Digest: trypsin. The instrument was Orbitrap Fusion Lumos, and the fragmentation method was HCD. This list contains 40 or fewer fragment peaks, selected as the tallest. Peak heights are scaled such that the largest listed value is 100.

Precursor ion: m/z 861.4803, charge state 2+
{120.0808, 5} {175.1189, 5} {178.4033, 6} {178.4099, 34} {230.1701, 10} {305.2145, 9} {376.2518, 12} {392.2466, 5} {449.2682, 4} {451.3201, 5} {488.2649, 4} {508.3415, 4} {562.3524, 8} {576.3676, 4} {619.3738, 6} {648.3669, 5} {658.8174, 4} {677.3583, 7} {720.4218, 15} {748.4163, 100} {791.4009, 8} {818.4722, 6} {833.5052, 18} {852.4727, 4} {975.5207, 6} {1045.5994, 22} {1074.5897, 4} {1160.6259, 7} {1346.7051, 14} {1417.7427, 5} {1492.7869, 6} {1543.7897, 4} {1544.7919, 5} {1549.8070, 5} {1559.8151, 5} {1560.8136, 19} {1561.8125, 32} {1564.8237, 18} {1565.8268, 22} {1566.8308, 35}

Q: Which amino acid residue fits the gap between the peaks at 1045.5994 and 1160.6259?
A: The match is aspartate (D): gap 115.0265, residue mass 115.0269.

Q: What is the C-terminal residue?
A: Arginine, symbol R.

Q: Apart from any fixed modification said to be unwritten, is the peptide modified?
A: Yes. Modification list: a TMTpro tag on the N-terminus.

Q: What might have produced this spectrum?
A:
#1 [+304.2071]-AWDNIAVALTTSR (confidence 0.99)

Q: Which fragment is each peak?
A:
1045.5994,y10
1346.7051,y12
376.2518,b1
305.2145,cleaved tag
791.4009,b4
677.3583,b3
1160.6259,y11
975.5207,b6
818.4722,y8
648.3669,y6
175.1189,y1
852.4727,parent-H2O++
1074.5897,b7

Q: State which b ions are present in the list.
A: b1, b3, b4, b6 and b7.

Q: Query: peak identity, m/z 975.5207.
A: The peak at m/z 975.5207 comes from b6, that is, the first 6 residues (AWDNIA), charge 1+.

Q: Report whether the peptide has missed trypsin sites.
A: No missed cleavages.